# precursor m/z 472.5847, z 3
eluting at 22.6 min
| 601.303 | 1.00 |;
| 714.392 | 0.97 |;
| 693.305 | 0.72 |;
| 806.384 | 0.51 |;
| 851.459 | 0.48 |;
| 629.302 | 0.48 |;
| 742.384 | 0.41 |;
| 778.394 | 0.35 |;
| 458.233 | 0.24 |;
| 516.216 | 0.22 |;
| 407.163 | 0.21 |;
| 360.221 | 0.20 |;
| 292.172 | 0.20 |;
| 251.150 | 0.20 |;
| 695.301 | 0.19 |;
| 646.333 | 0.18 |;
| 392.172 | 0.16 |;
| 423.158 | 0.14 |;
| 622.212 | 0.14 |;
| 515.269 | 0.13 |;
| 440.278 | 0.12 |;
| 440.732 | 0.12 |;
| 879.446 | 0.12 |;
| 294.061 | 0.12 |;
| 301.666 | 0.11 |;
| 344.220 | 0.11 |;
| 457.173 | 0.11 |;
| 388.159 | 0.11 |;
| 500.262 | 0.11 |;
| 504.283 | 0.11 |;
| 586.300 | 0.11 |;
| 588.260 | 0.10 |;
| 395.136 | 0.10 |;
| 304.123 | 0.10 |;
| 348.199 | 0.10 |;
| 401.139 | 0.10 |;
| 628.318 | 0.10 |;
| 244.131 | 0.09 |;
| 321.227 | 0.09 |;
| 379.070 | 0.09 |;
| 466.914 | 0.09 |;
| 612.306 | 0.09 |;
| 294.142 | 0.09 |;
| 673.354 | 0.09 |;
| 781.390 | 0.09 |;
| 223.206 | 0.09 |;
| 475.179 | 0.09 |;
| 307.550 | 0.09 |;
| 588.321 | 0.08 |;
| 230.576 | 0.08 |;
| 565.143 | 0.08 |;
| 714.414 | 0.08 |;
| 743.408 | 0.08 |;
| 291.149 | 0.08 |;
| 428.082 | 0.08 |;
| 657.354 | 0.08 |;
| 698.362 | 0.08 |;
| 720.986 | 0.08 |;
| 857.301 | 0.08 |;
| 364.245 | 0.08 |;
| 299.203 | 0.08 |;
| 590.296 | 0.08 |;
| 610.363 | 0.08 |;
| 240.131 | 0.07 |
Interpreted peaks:
ion	m/z
y2-17	244.131
a2	292.172
y3	360.221
precursor-17^3+	466.914
y8^2+	500.262
y5	610.363
b5-64	629.302
b5	693.305
b6-64	742.384
b6	806.384
b7-64	879.446
Match: RYPM[Oxidation]ELHIVNK, probability 85%
Formula: C63H102N18O17S
Calculated monoisotopic mass: 1414.7391 Da
Precursor mass error: -4.8 ppm
Cleavages seen: 4 of 10
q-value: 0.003

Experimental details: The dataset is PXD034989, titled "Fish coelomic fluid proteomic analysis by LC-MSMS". Digest: trypsin. For these measurements the instrument was timsTOF Pro.